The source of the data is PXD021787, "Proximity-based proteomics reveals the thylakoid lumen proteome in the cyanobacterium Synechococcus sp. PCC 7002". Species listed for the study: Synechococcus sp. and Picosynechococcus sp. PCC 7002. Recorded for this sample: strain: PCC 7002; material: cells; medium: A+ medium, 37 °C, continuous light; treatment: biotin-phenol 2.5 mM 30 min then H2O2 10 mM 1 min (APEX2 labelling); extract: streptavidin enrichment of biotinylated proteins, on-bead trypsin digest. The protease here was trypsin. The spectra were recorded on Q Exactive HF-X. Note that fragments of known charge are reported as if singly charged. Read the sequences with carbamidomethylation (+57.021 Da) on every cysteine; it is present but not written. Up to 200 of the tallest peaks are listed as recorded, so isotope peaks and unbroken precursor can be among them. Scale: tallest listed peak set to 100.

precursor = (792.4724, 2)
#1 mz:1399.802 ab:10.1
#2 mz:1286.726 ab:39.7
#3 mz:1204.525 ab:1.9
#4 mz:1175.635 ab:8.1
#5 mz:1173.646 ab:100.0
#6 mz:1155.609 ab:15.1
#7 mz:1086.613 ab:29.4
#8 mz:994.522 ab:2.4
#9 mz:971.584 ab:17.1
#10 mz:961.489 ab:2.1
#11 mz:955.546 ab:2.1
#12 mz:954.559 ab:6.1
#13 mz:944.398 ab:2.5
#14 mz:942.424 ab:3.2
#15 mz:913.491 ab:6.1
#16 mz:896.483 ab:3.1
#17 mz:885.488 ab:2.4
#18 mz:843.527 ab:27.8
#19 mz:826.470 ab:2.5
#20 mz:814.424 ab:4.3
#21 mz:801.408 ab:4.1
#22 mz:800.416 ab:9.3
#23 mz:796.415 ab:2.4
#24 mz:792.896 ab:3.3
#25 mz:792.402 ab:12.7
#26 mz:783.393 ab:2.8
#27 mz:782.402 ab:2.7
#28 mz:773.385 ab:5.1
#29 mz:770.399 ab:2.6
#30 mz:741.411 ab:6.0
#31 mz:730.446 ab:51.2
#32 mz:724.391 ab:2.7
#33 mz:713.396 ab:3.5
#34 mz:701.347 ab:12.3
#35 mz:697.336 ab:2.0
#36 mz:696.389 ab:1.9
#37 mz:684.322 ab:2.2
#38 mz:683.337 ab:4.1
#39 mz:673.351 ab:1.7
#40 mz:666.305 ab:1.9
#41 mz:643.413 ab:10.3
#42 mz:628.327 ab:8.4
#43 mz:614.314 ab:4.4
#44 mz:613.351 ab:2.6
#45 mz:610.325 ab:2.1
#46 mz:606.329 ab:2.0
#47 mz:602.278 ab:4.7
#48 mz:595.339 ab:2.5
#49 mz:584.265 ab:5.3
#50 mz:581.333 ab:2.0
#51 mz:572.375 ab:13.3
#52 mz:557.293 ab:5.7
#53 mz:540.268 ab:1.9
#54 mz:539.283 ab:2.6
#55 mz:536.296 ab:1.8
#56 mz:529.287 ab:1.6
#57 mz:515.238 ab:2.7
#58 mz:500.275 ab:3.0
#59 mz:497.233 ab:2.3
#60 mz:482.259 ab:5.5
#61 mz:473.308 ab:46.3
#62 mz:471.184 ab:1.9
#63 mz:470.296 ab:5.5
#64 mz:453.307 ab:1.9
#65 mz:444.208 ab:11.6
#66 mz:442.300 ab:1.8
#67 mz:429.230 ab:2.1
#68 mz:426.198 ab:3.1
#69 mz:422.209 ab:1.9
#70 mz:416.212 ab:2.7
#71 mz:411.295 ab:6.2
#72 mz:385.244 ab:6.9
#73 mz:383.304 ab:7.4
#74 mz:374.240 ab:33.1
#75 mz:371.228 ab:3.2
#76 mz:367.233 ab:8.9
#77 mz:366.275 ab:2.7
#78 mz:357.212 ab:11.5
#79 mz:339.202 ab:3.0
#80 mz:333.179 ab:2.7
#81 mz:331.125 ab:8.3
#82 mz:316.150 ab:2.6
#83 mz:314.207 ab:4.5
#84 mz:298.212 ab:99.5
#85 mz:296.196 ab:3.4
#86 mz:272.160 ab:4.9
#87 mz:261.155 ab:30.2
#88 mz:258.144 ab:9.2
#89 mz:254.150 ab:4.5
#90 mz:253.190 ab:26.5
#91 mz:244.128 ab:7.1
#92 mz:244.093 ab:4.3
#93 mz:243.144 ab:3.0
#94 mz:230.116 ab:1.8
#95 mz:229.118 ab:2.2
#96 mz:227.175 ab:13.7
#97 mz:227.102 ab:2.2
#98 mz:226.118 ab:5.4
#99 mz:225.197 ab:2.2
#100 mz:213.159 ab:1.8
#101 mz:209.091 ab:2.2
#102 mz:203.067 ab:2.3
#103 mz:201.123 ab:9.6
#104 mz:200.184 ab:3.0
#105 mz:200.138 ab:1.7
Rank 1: IALLSDQISAVVLNK
Conf.: 99%
Chemical formula: C71H126N18O22
Monoisotopic mass: 1582.9294 Da
Error: +0.5 ppm
Share of listed intensity explained: 71%
Cleavages seen: 12 of 14
Order not fixed by the main ion series: I1-A2, N14-K15
Annotated peaks:
261.155  y2
374.240  y3
473.308  y4
572.375  y5
643.413  y6
730.446  y7
843.527  y8
971.584  y9
1086.613  y10
1173.646  y11
1286.726  y12
1399.802  y13
298.212  b3
411.295  b4
613.351  b6
741.411  b7
243.144  y2-H2O
244.128  y2-NH3
357.212  y3-NH3
954.559  y9-NH3
595.339  b6-H2O
724.391  b7-NH3
383.304  a4
201.123  internal LS
203.067  internal SD
213.159  internal VL
227.175  internal LL
244.093  internal DQ
254.150  internal ISA-H2O
258.144  internal SAV
272.160  internal ISA
296.196  internal LLS-H2O
314.207  internal LLS
316.150  internal LSD
331.125  internal SDQ
371.228  internal ISAV
385.244  internal ALLS
429.230  internal LLSD
444.208  internal LSDQ